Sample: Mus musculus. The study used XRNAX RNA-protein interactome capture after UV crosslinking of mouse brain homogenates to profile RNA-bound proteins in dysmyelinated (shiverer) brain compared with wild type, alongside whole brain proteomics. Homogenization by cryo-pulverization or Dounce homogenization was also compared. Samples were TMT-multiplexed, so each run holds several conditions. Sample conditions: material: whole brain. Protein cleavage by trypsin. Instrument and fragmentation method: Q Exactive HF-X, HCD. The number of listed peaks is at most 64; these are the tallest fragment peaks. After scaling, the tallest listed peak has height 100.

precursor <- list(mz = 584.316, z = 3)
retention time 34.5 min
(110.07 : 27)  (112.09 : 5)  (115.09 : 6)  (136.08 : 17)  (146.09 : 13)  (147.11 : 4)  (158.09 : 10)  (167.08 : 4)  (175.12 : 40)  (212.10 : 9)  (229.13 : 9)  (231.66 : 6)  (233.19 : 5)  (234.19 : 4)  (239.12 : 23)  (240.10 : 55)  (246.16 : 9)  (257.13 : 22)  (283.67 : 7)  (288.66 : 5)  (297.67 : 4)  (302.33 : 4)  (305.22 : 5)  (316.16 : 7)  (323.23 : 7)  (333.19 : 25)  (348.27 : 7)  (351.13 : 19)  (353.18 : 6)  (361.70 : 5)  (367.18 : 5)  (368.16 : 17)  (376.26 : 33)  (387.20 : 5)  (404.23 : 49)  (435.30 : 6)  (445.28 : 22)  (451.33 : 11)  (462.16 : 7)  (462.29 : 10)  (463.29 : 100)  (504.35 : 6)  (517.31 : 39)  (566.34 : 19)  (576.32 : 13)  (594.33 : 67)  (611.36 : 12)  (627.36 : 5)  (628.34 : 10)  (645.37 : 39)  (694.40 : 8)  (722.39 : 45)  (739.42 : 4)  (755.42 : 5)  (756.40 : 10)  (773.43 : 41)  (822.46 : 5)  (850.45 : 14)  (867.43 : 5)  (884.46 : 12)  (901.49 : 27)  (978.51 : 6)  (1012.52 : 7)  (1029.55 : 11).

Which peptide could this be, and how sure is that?
(tmtpro)-ASMQQQQQLASAR
Assignment confidence: confident, 99%

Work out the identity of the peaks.
594.33 [b3] | 404.23 [y4] | 722.39 [b4] | 773.43 [y7] | 175.12 [y1] | 517.31 [y5] | 645.37 [y6] | 901.49 [y8] | 333.19 [y3] | 257.13 [internal QQ] | 850.45 [b5] | 884.46 [y8-NH3] | 1029.55 [y9] | 756.40 [y7-NH3] | 158.09 [y1-NH3] | 628.34 [y6-NH3] | 246.16 [y2] | 229.13 [y2-NH3] | 1012.52 [y9-NH3] | 316.16 [y3-NH3] | 978.51 [b6] | 387.20 [y4-NH3] | 755.42 [y7-H2O] | 112.09 [imm R-NH3] | 627.36 [y6-H2O]

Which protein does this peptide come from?
Chromatin target of PRMT1 protein (Chtop, Q9CY57), residues 39 to 51.